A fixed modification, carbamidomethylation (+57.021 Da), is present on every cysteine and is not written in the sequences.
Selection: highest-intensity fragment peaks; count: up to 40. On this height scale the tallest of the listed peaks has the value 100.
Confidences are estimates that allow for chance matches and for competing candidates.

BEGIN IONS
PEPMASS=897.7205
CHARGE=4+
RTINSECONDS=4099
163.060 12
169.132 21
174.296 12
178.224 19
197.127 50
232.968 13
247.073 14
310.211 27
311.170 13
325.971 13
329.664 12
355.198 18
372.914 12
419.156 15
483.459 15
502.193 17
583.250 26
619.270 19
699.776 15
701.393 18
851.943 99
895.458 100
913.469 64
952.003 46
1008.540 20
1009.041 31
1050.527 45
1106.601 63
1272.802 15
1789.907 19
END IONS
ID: DMATTVMGQQISLPVIISPTGVQAVHPDGEVAVAR [0.90]
Modified residues: none | Chemical formula: C155H259N43O50S2 | Error: +1.2 ppm | Share of listed intensity explained: 79% | Order taken from the database: D1-M2, A3-T4, T5-V6, M7-L13, P14-V15, P19-V25, P27-D28, G29-R35
Assignments: y18²⁺ at 895.458 | y17²⁺ at 851.943 | y9 at 913.469 | y22²⁺ at 1106.601 | internal-PV at 197.127 | y19²⁺ at 952.003 | y10 at 1050.527 | y20²⁺+i at 1009.041 | internal-LPV at 310.211 | internal-PV-CO at 169.132 | y20²⁺ at 1008.540 | y18 at 1789.907 | b6 at 619.270 | internal-PTGV at 355.198 | y7 at 701.393 | b5-H2O at 502.193 | b4 at 419.156 | b2 at 247.073

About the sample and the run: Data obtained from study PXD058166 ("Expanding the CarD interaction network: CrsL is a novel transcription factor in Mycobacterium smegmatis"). Sample from Mycolicibacterium smegmatis. Recorded for this sample: material: cells; genotype: CarD-FLAG; treatment: anhydrotetracycline induction; dose: 1 ng/mL anhydrotetracycline; time: stationary phase (24 h); medium: Middlebrook 7H9 with 0.2% glycerol and 0.05% Tween 80; extract: anti-FLAG immunoprecipitation eluate. Proteolysis was carried out with trypsin. Setup: Orbitrap Fusion Lumos, HCD.